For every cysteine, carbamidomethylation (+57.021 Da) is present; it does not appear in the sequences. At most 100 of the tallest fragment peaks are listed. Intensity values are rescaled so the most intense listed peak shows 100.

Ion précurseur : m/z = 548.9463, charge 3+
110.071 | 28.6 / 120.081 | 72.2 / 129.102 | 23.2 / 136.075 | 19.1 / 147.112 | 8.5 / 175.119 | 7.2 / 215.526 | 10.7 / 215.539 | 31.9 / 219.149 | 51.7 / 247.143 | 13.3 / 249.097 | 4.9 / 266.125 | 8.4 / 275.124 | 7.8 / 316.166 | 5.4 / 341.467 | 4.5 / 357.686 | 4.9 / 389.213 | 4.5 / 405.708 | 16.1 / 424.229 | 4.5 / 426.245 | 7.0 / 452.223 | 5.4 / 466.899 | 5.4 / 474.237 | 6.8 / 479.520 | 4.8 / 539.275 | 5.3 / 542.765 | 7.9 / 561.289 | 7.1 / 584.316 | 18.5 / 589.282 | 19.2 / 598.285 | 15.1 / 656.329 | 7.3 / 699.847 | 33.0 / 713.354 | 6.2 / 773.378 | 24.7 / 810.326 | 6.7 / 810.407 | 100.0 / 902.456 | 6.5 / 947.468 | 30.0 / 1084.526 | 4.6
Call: VFSVQHHPEASPGPR (99%)
Modifications: none | Chemical formula: C73H109N23O21 | Explained intensity: 74% | Bonds covered: 10 of 14 | From protein: Carbamoyl phosphate synthase small chain (carA, B9L7I0) | Protein positions: 346-360 | Precursor neutral mass: 1643.817 Da | Stretches of unproven order: V4-Q5, A10-S11, P12-P14
Identified fragments: [(810.407, "y8"), (120.081, "Imm-F"), (219.149, "a2"), (699.847, "y13^2+"), (947.468, "y9"), (110.071, "Imm-H"), (773.378, "y14^2+"), (584.316, "y6"), (405.708, "y8^2+"), (598.285, "y11-17^2+"), (247.143, "b2"), (266.125, "int QH"), (542.765, "y10^2+"), (275.124, "int HH"), (656.329, "y12^2+"), (175.119, "y1"), (426.245, "y4"), (474.237, "y9^2+"), (713.354, "y7"), (316.166, "b3-18"), (452.223, "int SVQH"), (466.899, "y13^3+"), (1084.526, "y10")]

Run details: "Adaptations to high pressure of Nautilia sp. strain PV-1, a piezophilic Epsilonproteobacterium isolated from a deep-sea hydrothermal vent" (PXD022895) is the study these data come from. In terms of species, the sample is from Nautilia sp. PV-1. The sample: strain: PV-1; material: cells; genome: NZ_CP026530. Proteolysis was carried out with trypsin. Instrument | Q Exactive HF.